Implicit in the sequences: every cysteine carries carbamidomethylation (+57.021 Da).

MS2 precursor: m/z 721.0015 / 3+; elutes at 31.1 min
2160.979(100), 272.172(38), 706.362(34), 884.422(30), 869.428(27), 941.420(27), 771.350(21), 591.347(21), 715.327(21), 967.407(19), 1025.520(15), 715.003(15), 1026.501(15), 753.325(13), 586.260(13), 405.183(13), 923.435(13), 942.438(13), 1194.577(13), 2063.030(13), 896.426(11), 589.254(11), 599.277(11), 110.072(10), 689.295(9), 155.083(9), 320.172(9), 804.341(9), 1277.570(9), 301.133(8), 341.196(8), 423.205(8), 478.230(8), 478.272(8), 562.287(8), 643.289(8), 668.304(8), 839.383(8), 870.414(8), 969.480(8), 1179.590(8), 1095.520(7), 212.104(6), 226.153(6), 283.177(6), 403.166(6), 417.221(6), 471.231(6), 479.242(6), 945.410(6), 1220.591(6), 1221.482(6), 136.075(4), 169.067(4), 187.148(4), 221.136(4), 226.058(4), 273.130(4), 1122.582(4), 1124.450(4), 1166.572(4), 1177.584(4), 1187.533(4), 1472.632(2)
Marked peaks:
| m/z | ion |
|---|---|
| 272.172 | y2+ |
| 804.341 | y6+ |
| 967.407 | y7+ |
| 1277.570 | y11+ |
| 423.205 | b4+ |
| 212.104 | b4++ |
| 586.260 | b5+ |
| 643.289 | b6+ |
| 771.350 | b8+ |
| 884.422 | b9+ |
| 471.231 | b10++ |
| 1095.520 | b12+ |
| 1194.577 | b13+ |
| 945.410 | b18++ |
| 341.196 | y3-H3PO4+ |
| 591.347 | y5-H3PO4+ |
| 706.362 | y6-H3PO4+ |
| 869.428 | y7-H3PO4+ |
| 1025.520 | y9-H3PO4+ |
| 1122.582 | y10-H3PO4+ |
| 1179.590 | y11-H3PO4+ |
| 405.183 | b4-H2O+ |
| 753.325 | b8-H2O+ |
| 923.435 | b10-H2O+ |
| 896.426 | b18-H3PO4++ |
| 715.003 | parent-H2O+++ |
| 715.327 | parent-NH3+++ |
| 2160.979 | parent+ |
| 155.083 | int. GP |
| 110.072 | imm(H) |
| 136.075 | imm(Y) |
Possible sequences:
#1 EGVHYGAGIGPGVYDIHS(+79.97)PR, almost certain
Modified residues: phosphorylation on S18
Precursor error: +1.7 ppm
Explained intensity: 68%
Backbone bonds with an ion: 10 of 19
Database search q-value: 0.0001
Observed mass: 2159.983 Da
Stretches of unproven order: E1-H4, A7-G8, P11-G12, D15-S18, P19-R20

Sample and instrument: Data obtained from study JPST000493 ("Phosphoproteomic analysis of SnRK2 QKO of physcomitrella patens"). Conditions of this sample: organism: Physcomitrella patens. Enzyme: trypsin. Mass spectrometer: TripleTOF 5600.